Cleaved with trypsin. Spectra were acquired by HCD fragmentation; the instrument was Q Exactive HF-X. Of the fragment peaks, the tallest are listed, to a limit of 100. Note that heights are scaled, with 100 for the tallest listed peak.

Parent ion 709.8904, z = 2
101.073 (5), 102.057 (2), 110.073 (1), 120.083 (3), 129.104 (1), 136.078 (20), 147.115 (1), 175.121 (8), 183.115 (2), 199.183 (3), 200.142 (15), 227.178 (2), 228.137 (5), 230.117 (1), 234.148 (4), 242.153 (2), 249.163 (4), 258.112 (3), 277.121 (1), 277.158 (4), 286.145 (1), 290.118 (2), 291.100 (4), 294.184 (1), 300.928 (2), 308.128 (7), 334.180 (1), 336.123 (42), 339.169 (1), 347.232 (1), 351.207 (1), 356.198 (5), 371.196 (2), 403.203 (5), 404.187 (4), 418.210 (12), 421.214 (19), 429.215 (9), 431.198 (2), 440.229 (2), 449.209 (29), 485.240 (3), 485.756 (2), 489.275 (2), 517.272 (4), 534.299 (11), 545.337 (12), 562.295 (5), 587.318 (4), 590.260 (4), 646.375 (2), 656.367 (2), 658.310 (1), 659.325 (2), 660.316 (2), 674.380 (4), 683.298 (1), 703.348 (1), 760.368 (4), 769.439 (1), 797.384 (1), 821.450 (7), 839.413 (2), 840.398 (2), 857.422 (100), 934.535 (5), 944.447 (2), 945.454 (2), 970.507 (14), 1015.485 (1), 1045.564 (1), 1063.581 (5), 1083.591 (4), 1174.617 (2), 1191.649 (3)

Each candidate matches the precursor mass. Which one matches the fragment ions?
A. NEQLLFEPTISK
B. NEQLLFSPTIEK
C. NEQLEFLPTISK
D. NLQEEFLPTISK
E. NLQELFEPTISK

Final answer: E, NLQELFEPTISK. b and y ions that find a matching peak: 8 for A, 5 for B, 6 for C, 10 for D and 12 for E.

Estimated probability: 0.99
Ion assignments: y1 (147.115), y2 (234.148), y3 (347.232), y5 (545.337), y6 (674.380), y7 (821.450), y8 (934.535), y9 (1063.581), y10 (1191.649), b2 (228.137), b3 (356.198), b4 (485.240), y1-H2O (129.104), y6-H2O (656.367), y9-H2O (1045.564), y10-NH3 (1174.617), y10-H2O(2+) (587.318), b3-NH3 (339.169), b7-NH3 (857.422), a2 (200.142), immonium Q (101.073), immonium E (102.057), immonium F (120.083)